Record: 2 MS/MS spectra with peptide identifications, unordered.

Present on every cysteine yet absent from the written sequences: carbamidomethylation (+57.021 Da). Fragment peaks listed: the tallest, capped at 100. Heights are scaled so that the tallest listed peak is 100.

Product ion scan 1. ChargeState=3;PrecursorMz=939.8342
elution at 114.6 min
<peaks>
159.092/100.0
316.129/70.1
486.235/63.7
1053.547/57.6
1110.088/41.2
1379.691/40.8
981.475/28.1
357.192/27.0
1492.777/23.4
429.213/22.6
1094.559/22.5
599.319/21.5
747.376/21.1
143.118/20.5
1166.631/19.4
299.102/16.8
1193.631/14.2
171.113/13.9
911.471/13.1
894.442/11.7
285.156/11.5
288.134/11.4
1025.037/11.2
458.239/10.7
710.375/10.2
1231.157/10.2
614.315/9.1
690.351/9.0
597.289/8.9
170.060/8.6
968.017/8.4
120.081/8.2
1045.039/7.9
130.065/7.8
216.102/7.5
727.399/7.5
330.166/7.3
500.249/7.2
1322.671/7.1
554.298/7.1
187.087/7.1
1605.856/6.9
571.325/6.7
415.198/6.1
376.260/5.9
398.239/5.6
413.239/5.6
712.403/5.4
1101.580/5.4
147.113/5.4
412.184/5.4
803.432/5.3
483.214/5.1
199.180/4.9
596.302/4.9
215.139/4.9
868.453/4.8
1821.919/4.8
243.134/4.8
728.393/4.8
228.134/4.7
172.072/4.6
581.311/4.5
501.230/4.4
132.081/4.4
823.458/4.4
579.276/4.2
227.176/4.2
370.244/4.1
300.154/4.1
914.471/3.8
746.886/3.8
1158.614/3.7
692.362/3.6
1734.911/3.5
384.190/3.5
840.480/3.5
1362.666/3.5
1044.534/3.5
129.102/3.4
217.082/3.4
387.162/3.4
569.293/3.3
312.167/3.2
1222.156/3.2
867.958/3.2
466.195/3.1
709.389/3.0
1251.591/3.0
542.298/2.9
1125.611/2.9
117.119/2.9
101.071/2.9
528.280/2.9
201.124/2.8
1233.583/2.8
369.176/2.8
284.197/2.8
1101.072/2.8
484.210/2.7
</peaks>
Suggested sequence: AVWEILGNLSEILGEVLSFGGNRTDK, probability 99%
Matched intensity: 81%
From protein: BAG family molecular chaperone regulator 5 (Bag5, Q8CI32)
Annotation:
| m/z | ion |
|---|---|
| 120.08 | imm F |
| 129.10 | y1-H2O+ |
| 143.12 | a2+ |
| 147.11 | y1+ |
| 159.09 | imm W |
| 171.11 | b2+ |
| 172.07 | internal GN |
| 199.18 | internal IL-CO |
| 201.12 | internal LS |
| 215.14 | internal EI-CO |
| 217.08 | internal SE |
| 227.18 | internal IL |
| 228.13 | internal NL |
| 243.13 | internal EI |
| 284.20 | internal ILG |
| 285.16 | internal LGN |
| 288.13 | internal WE-CO |
| 300.15 | internal LGE |
| 316.13 | internal WE |
| 330.17 | internal LSE |
| 357.19 | b3+ |
| 398.24 | internal ILGN |
| 413.24 | internal EILG |
| 415.20 | internal VWE |
| 429.21 | internal WEI |
| 458.24 | a4+ |
| 486.24 | b4+ |
| 528.28 | internal VWEI |
| 542.30 | internal WEIL |
| 571.33 | a5+ |
| 581.31 | b5-H2O+ |
| 599.32 | b5+ |
| 690.35 | y6+ |
| 712.40 | b6+ |
| 746.89 | y14++ |
| 747.38 | y7+ |
| 803.43 | y15++ |
| 867.96 | y16++ |
| 868.45 | y16++ M+1 |
| 894.44 | y8+ |
| 911.47 | y17++ |
| 968.02 | y18++ |
| 981.48 | y9+ |
| 1025.04 | y19++ |
| 1044.53 | y20-H2O++ |
| 1045.04 | y20-NH3++ |
| 1053.55 | y20++ |
| 1094.56 | y10+ |
| 1101.07 | y21-H2O++ |
| 1101.58 | y21-NH3++ |
| 1110.09 | y21++ |
| 1166.63 | y22++ |
| 1193.63 | y11+ |
| 1222.16 | y23-H2O++ |
| 1231.16 | y23++ |
| 1322.67 | y12+ |
| 1362.67 | y13-NH3+ |
| 1379.69 | y13+ |
| 1492.78 | y14+ |
| 1605.86 | y15+ |
| 1734.91 | y16+ |
| 1821.92 | y17+ |

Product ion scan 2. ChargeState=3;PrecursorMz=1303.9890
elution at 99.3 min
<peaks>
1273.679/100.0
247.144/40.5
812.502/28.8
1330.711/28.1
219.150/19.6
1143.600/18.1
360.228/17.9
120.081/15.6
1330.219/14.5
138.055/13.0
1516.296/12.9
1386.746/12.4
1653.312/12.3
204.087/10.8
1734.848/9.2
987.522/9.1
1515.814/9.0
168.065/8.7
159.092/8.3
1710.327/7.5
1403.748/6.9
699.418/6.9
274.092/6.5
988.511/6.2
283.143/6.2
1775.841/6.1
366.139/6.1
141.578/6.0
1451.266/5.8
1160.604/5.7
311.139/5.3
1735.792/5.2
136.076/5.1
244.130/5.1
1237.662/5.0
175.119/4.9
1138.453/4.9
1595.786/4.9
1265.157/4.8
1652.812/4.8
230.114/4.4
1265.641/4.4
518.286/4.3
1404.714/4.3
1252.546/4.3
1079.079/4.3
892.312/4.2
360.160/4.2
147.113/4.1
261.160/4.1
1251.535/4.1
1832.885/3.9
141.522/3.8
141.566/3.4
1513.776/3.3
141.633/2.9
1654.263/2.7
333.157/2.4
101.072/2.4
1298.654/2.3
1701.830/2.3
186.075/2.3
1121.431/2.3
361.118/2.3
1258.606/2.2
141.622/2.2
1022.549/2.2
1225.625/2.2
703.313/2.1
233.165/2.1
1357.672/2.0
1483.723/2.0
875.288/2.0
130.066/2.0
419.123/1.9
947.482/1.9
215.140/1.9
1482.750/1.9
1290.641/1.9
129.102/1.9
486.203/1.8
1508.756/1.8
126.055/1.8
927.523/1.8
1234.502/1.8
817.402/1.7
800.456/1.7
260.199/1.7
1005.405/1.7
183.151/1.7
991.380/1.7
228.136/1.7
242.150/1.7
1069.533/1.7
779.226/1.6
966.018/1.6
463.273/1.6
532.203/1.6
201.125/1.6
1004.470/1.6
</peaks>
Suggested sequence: VFIMDNCEELIPEYLNFIRGVVDSEDLPLNISR, probability 99%
Matched intensity: 67%
Annotation:
| m/z | ion |
|---|---|
| 120.08 | imm F |
| 136.08 | imm Y |
| 175.12 | y1+ |
| 201.13 | internal IS |
| 219.15 | a2+ |
| 228.14 | internal LN |
| 233.17 | internal FI-CO |
| 247.14 | b2+ |
| 261.16 | internal FI |
| 360.16 | internal IMD |
| 360.23 | b3+ |
| 361.12 | internal MDN |
| 419.12 | internal CEE |
| 532.20 | internal CEEL |
| 699.42 | y6+ |
| 703.31 | b6-NH3+ |
| 812.50 | y7+ |
| 927.52 | y8+ |
| 1022.55 | y18++ |
| 1079.08 | y19++ |
| 1121.43 | b9-NH3+ |
| 1138.45 | b9+ |
| 1143.60 | y10+ |
| 1160.60 | y20++ |
| 1234.50 | b10-NH3+ |
| 1251.54 | b10+ |
| 1252.55 | b10+ M+1 |
| 1258.61 | y11+ |
| 1265.16 | y22-NH3++ |
| 1273.68 | y22++ |
| 1330.22 | y23++ |
| 1330.71 | y23++ M+1 |
| 1357.67 | y12+ |
| 1386.75 | y24++ |
| 1451.27 | y25++ |
| 1483.72 | b25-NH3++ |
| 1513.78 | y14+ |
| 1515.81 | y26++ |
| 1595.79 | y27++ |
| 1652.81 | y28++ |
| 1653.31 | y28++ M+1 |
| 1701.83 | y29-NH3++ |
| 1710.33 | y29++ |
| 1735.79 | b14-H2O+ |
| 1775.84 | y30++ |

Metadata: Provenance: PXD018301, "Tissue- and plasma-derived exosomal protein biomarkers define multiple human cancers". Organisms in this study: Homo sapiens and Mus musculus. Sample conditions: strain: AsPC-1 (pancreatic cancer cell line); material: exosomes from cell culture supernatant; extract: sequential ultracentrifugation, tryptic digest. The proteins underwent trypsin digestion. Fragmentation used: HCD.